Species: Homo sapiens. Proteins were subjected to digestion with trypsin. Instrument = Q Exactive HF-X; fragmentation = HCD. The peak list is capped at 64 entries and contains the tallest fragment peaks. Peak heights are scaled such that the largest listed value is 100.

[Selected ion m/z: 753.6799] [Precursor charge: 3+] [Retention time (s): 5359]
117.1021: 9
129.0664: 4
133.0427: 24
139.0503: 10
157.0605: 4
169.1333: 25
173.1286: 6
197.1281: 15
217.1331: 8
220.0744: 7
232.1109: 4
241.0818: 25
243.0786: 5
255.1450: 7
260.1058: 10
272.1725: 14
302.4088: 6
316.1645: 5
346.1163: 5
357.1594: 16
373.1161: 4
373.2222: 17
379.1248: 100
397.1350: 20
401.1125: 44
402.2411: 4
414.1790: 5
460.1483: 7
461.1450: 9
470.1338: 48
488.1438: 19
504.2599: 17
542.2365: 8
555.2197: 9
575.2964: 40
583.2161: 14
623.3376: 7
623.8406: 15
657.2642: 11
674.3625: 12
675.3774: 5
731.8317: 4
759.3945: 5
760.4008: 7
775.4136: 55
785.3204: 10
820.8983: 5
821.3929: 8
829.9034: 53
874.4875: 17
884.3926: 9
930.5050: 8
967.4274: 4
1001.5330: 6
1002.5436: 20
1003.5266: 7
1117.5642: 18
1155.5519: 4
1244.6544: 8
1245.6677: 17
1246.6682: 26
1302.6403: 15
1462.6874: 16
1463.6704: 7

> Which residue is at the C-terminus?
Arginine [R].

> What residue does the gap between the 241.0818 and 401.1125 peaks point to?
Observed 160.0307, residue mass 160.0306, matched to cysteine (C) with carbamidomethylation.

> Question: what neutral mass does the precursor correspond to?
2258.018 Da, the result of (m/z minus 1.00728) times 3.

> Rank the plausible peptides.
{"(-17.03)-QEC(+57.02)SIPVC(+57.02)GQDQVTVAMTPR": 0.99}

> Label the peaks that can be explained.
272.17 -> y2 | 373.22 -> y3 | 504.26 -> y4 | 575.30 -> y5 | 674.36 -> y6 | 775.41 -> y7 | 874.49 -> y8 | 1002.54 -> y9 | 1117.56 -> y10 | 1302.64 -> y12 | 1462.69 -> y13 | 731.83 -> y13++ | 829.90 -> y15++ | 241.08 -> b2 | 401.11 -> b3 | 488.14 -> b4 | 255.15 -> y2-NH3 | 820.90 -> y15-H2O++ | 821.39 -> y15-NH3++ | 470.13 -> b4-H2O | 583.22 -> b5-H2O | 373.12 -> a3 | 460.15 -> a4 | 169.13 -> PV-CO internal | 197.13 -> PV internal | 232.11 -> VC(+57.02)-CO internal | 260.11 -> VC(+57.02) internal | 346.12 -> C(+57.02)GQ internal | 357.16 -> PVC(+57.02) internal | 414.18 -> PVC(+57.02)G internal | 461.15 -> C(+57.02)GQD internal | 542.24 -> PVC(+57.02)GQ internal | 657.26 -> PVC(+57.02)GQD internal | 133.04 -> C(cam) immonium

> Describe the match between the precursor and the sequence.
Computed m/z 753.6783, giving +2.2 ppm error.

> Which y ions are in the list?
y2, y3, y4, y5, y6, y7, y8, y9, y10, y12, y13 and y15.